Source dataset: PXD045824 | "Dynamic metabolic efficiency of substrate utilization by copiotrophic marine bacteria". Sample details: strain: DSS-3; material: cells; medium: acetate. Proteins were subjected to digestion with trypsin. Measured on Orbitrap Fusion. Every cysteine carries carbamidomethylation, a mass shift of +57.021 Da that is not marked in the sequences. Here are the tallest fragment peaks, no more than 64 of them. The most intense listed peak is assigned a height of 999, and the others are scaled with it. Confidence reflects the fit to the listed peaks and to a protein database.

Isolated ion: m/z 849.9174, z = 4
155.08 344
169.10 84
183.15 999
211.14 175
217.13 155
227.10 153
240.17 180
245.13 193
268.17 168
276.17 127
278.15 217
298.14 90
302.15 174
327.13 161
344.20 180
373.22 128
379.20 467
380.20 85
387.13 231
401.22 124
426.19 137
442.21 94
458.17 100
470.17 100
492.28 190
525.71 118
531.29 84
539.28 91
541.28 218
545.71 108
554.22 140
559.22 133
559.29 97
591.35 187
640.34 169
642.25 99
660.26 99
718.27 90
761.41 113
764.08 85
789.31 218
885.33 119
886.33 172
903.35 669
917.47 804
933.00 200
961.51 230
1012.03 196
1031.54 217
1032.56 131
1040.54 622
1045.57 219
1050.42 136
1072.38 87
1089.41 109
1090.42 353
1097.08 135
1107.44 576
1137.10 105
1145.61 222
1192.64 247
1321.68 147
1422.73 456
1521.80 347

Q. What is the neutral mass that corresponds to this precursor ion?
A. That works out to 3395.640 Da: (m/z − 1.00728) × 4.

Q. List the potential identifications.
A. APECTTENFGPIGTGPFVVTEFKPNDVITMK (very likely, 85%); PAECTTENFGPIGTGPFVVTEFKPNDVITMK (long shot, 15%)
These differ by one swap of neighbours.

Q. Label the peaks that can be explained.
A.
GP internal: 155.08
b2: 169.10
PI-CO internal: 183.15
PI internal: 211.14
PF-CO internal: 217.13
PE internal: 227.10
PF internal: 245.13
GPI internal: 268.17
FK internal: 276.17
y2: 278.15
b3: 298.14
FGP internal: 302.15
PND internal: 327.13
PFV internal: 344.20
FKP internal: 373.22
y3: 379.20
PEC internal: 387.13
GPFV internal: 401.22
b4: 458.17
y4: 492.28
PNDVI internal: 539.28
b5: 559.22
y5: 591.35
b6-H2O: 642.25
b6: 660.26
PECTTE internal: 718.27
y21+++: 764.08
b7: 789.31
b8-H2O: 885.33
b8-NH3: 886.33
b8: 903.35
y8: 917.47
y16++: 933.00
y17++: 961.51
y18++: 1012.03
y19-H2O++: 1031.54
y19++: 1040.54
y9: 1045.57
b9: 1050.42
b10-NH3: 1090.42
y20++: 1097.08
b10: 1107.44
y21-NH3++: 1137.10
y21++: 1145.61
y10: 1192.64
y11: 1321.68
y12: 1422.73
y13: 1521.80

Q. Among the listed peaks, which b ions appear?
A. b2, b3, b4, b5, b6, b7, b8, b9 and b10.

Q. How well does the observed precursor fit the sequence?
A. Error in ppm: -0.4 (calculated m/z 849.9177).